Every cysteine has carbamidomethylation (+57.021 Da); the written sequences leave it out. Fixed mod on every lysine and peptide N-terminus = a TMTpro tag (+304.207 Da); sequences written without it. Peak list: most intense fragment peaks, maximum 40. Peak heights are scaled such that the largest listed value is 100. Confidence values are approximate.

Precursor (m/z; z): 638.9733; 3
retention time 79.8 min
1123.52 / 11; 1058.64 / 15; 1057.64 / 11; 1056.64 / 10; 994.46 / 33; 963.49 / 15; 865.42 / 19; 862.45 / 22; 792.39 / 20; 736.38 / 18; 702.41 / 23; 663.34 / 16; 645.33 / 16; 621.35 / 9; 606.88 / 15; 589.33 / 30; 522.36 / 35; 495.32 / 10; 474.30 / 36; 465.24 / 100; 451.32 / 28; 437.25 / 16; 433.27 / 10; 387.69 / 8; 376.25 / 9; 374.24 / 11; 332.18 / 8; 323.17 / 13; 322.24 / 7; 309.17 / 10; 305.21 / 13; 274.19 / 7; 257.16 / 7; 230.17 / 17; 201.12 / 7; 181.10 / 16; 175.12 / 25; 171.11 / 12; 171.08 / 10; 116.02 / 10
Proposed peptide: CPTECTCLDTVVR
Confidence: 0.99
PTMs: only the fixed ones; Molecular formula: C71[13C]7H132N20[15N]2O27S3; Calculated monoisotopic mass: 1913.8970 Da; Precursor error: +0.6 ppm; Intensity explained: 51%; Backbone bonds with an ion: 10 of 12; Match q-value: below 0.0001; From protein: Slit homolog 2 protein (SLIT2, O94813); Taxon: Homo sapiens; Observed mass: 1913.898 Da; Residues the ladder does not order: P2-T3, T10-V11
Identified fragments:
1123.52 / 11 = y9; 1058.64 / 15 = unassigned; 1057.64 / 11 = unassigned; 1056.64 / 10 = unassigned; 994.46 / 33 = unassigned; 963.49 / 15 = y8; 865.42 / 19 = unassigned; 862.45 / 22 = y7; 792.39 / 20 = b4; 736.38 / 18 = unassigned; 702.41 / 23 = y6; 663.34 / 16 = b3; 645.33 / 16 = b3-H2O; 621.35 / 9 = unassigned; 606.88 / 15 = unassigned; 589.33 / 30 = y5; 522.36 / 35 = unassigned; 495.32 / 10 = unassigned; 474.30 / 36 = y4; 465.24 / 100 = b1; 451.32 / 28 = unassigned; 437.25 / 16 = a1; 433.27 / 10 = unassigned; 387.69 / 8 = unassigned; 376.25 / 9 = unassigned; 374.24 / 11 = unassigned; 332.18 / 8 = unassigned; 323.17 / 13 = unassigned; 322.24 / 7 = unassigned; 309.17 / 10 = unassigned; 305.21 / 13 = whole tag; 274.19 / 7 = y2; 257.16 / 7 = y2-NH3; 230.17 / 17 = unassigned; 201.12 / 7 = int TV; 181.10 / 16 = unassigned; 175.12 / 25 = y1; 171.11 / 12 = unassigned; 171.08 / 10 = unassigned; 116.02 / 10 = unassigned
Apparently also in the isolation window: QSTDEEVTSLAK, 3+, precursor 639.35. Ions: y1 (451.32); y2 (522.36); b3 (621.35); b4 (736.38); b5 (865.42); b6 (994.46)

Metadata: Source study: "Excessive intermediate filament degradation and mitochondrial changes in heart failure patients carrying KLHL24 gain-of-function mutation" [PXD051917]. Derived from Homo sapiens. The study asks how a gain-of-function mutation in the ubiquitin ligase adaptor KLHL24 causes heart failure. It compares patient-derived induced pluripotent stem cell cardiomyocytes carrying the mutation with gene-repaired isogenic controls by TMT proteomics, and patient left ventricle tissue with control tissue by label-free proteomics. Proteins were proteolysed with trypsin. Acquired on Orbitrap Exploris 480 with HCD.